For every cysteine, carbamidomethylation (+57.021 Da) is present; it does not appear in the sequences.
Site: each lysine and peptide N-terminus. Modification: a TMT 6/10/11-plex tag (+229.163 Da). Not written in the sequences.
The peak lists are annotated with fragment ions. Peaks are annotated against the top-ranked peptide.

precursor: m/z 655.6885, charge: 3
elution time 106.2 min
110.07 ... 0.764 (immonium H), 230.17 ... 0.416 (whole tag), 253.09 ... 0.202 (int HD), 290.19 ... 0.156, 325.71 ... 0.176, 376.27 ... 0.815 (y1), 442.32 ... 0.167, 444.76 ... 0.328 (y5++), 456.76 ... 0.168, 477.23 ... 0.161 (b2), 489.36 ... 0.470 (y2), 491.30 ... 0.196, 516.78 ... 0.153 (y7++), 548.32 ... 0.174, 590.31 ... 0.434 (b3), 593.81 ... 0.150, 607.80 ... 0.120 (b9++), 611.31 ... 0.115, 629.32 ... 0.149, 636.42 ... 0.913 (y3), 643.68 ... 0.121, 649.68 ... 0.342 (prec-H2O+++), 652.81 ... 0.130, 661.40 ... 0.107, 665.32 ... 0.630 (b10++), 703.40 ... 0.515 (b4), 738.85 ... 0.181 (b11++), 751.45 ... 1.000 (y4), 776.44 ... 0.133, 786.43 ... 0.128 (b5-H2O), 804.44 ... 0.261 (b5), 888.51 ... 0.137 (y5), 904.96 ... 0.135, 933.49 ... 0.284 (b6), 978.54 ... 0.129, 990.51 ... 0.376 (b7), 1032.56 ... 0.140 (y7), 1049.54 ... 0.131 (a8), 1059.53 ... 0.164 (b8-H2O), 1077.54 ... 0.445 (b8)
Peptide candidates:
* CSLLTEGSHDFLK (prob. 99%)
PTMs: only the fixed ones
Calculated mass: 1964.0443 Da
Bond coverage: 11 of 12
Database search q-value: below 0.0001
Protein's organism: Felis catus
Neutral mass: 1964.044 Da
Order not shown by the fragments: C1-S2

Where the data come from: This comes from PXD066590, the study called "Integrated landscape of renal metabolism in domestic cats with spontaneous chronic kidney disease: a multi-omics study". The sample under study is from Felis catus. Sample details: material: kidney cortex. The digest was prepared with trypsin. Run on Orbitrap Fusion Lumos.